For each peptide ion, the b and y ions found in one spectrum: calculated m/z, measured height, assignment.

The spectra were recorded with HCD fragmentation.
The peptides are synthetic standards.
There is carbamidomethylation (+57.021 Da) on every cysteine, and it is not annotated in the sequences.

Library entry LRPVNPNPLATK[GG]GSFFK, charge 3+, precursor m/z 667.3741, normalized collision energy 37
MZ 1209.6626 INT 15 [y10],
MZ 1112.6099 INT 5 [y9],
MZ 1001.5891 INT 2 [b9],
MZ 999.5258 INT 28 [y8],
MZ 928.4887 INT 16 [y7],
MZ 827.4410 INT 9 [y6],
MZ 791.4523 INT 59 [b7],
MZ 677.4093 INT 2 [b6],
MZ 605.3350 INT 3 [y10++],
MZ 585.3031 INT 20 [y5],
MZ 580.3566 INT 100 [b5],
MZ 528.2817 INT 6 [y4],
MZ 466.3136 INT 14 [b4],
MZ 444.7561 INT 5 [b8++],
MZ 441.2496 INT 5 [y3],
MZ 396.2298 INT 10 [b7++],
MZ 339.2083 INT 4 [b6++],
MZ 294.1812 INT 10 [y2],
MZ 290.6819 INT 10 [b5++],
MZ 270.1924 INT 10 [b2],
MZ 147.1128 INT 10 [y1]

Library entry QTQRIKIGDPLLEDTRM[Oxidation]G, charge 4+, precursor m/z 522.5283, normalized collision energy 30
MZ 1137.6375 INT 1 [b10],
MZ 1040.5847 INT 6 [b9],
MZ 868.5363 INT 2 [b7],
MZ 837.3771 INT 39 [y7],
MZ 804.4412 INT 1 [b14++],
MZ 755.4523 INT 2 [b6],
MZ 724.2930 INT 80 [y6],
MZ 682.4064 INT 9 [b12++],
MZ 627.3573 INT 17 [b5],
MZ 625.8644 INT 100 [b11++],
MZ 622.3462 INT 2 [b16+++],
MZ 595.2504 INT 55 [y5],
MZ 569.3224 INT 42 [b10++],
MZ 520.7960 INT 39 [b9++],
MZ 514.2732 INT 3 [b4],
MZ 480.2235 INT 33 [y4],
MZ 463.2825 INT 5 [b8++],
MZ 455.2734 INT 2 [b12+++],
MZ 419.1922 INT 9 [y7++],
MZ 379.8840 INT 12 [b10+++],
MZ 379.1758 INT 6 [y3],
MZ 362.6501 INT 2 [y6++],
MZ 358.1721 INT 2 [b3],
MZ 347.5331 INT 3 [b9+++],
MZ 298.1288 INT 1 [y5++],
MZ 240.6154 INT 1 [y4++],
MZ 230.1135 INT 3 [b2],
MZ 223.0747 INT 2 [y2]

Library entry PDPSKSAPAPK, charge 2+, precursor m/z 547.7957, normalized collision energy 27
MZ 997.5313 INT 2 [y10],
MZ 882.5043 INT 27 [y9],
MZ 851.4258 INT 6 [b9],
MZ 785.4516 INT 4 [y8],
MZ 698.4196 INT 2 [y7],
MZ 683.3359 INT 1 [b7],
MZ 570.3246 INT 5 [y6],
MZ 525.2667 INT 2 [b5],
MZ 499.2693 INT 11 [y10++],
MZ 483.2926 INT 1 [y5],
MZ 474.7429 INT 1 [b10++],
MZ 441.7558 INT 100 [y9++],
MZ 412.2554 INT 3 [y4],
MZ 244.1656 INT 9 [y2],
MZ 213.0870 INT 20 [b2]